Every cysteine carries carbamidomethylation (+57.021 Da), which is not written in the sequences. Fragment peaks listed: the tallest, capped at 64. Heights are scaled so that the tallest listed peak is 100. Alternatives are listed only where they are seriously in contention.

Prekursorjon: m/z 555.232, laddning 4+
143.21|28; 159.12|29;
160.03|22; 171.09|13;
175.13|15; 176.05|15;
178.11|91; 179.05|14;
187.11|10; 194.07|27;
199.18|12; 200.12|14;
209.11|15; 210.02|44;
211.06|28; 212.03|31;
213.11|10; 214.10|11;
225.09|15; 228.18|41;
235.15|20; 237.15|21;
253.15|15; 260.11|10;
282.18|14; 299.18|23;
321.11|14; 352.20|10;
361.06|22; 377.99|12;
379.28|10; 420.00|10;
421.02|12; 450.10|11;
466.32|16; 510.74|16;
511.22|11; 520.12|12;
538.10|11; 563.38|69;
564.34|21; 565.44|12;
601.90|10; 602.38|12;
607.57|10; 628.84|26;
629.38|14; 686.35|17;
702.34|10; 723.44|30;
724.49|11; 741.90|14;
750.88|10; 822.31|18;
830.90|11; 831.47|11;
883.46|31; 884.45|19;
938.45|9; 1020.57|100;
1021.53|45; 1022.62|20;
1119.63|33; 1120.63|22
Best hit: VQAVCCEDHVHCCPSGFR
Confidence in the match: firm
Modified residues: only the fixed ones
Formula: C89H136N30O29S4
Calculated monoisotopic mass: 2216.8972 Da
Intensity explained: 42%
Specificity: one end was not made by the enzyme
Order not shown by the fragments: V1-Q2, V4-C5, G16-F17
Peak assignments:
y1 175.13
b2 228.18
b3-NH3 or y5++ 282.18
b3 299.18
y3 379.28
y4 466.32
y5 563.38
y5 isotope 564.34
y10++ 628.84
y11++ 686.35
y6 723.44
y6 isotope 724.49
y12++ 750.88
y13++ 830.90
y7 883.46
y7 isotope 884.45
y8 1020.57
y8 isotope 1021.53
y9 1119.63
y9 isotope 1120.63

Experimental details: Digestion enzyme: trypsin. For these spectra the fragmentation method was HCD. MS2 resolution: low (0.5 m/z tolerance).